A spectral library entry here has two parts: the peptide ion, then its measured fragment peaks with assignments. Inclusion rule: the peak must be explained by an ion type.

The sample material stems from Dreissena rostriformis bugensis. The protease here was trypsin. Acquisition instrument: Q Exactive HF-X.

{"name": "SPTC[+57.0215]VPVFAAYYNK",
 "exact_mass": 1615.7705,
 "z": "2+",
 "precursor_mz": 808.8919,
 "mz_values": [129.102,136.076,157.097,185.092,197.128,261.156,268.129,344.197,415.232,418.175,424.219,428.159,446.169,486.271,517.244,545.238,587.280,649.333,658.319,729.355,876.419,1072.545],
 "intensity_values": [21,43,28,26,14,26,19,18,29,14,21,18,37,35,25,21,32,29,23,17,19,100],
 "annotation": ["y1-H2O","imm. Y","a2","b2","VP internal","y2","b3-H2O","PVF internal","PVFA internal","a4","y3","b4-H2O","b4","PVFAA internal","a5","b5","y4","PVFAAY internal","y5","y6","y7","y9"]}
How sure: 99%

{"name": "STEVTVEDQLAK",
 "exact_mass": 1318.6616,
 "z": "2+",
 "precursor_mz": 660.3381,
 "mz_values": [102.055,129.102,147.113,161.092,171.076,189.087,201.124,218.150,229.118,300.119,318.129,331.234,373.135,459.291,500.235,574.320,703.363,802.430,903.477,1002.543,1131.588],
 "intensity_values": [19,24,19,20,65,32,28,13,10,92,44,12,10,15,9,20,45,36,100,31,12],
 "annotation": ["imm. E","y1-H2O","y1","a2","b2-H2O","b2","y2-NH3","y2","EV internal","b3-H2O","b3","y3","EDQ internal","y4","b5-H2O","y5","y6","y7","y8","y9","y10"]}
How sure: 99%

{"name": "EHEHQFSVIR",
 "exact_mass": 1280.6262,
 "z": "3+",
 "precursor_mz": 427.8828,
 "mz_values": [101.071,102.055,110.072,120.081,175.119,249.098,267.109,271.177,288.203,322.133,366.214,378.140,387.271,396.152,474.303,515.199,621.372,643.258,732.404,749.430],
 "intensity_values": [35,14,74,69,68,61,49,22,37,22,15,17,38,18,100,28,55,14,22,22],
 "annotation": ["imm. Q","a1","imm. H","imm. F","y1","b2-H2O","b2","y2-NH3","y2","b5-H2O++","y6-H2O++","b3-H2O","y3","b3","y4","b4-H2O","y5","b5-H2O","y6-NH3","y6"]}
How sure: 99%